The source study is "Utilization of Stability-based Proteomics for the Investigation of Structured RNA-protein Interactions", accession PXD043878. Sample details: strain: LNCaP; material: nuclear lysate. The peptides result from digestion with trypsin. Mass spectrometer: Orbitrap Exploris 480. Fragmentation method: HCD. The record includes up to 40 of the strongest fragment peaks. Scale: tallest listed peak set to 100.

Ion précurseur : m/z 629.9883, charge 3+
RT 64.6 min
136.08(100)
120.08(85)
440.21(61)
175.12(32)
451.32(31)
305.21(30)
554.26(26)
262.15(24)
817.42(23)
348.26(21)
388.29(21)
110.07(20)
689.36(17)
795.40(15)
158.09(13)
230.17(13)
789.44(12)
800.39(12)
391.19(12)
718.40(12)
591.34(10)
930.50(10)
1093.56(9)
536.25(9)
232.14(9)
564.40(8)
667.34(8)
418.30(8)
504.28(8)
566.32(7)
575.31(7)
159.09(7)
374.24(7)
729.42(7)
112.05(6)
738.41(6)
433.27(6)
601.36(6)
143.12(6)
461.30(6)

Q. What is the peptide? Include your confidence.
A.
1) (+304.21)-C(+31.99)GGIQYLQNAIESR (90%)

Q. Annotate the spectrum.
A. imm(Y) = 136.08 | y1-NH3 = 158.09 | y1 = 175.12 | y2 = 262.15 | whole tag = 305.21 | y3 = 391.19 | b1 = 440.21 | y4 = 504.28 | b3-H2O = 536.25 | b3 = 554.26 | y5 = 575.31 | b4 = 667.34 | y6 = 689.36 | b5 = 795.40 | y7-NH3 = 800.39 | y7 = 817.42 | y8 = 930.50 | y9 = 1093.56

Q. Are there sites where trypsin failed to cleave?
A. None present.

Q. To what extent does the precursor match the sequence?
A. Referenced to the computed m/z of 629.9900, the error is -2.7 ppm.

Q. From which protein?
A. Unconventional myosin-VI (MYO6, Q9UM54), residues 1265 to 1278.

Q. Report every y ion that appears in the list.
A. y1, y2, y3, y4, y5, y6, y7, y8 and y9.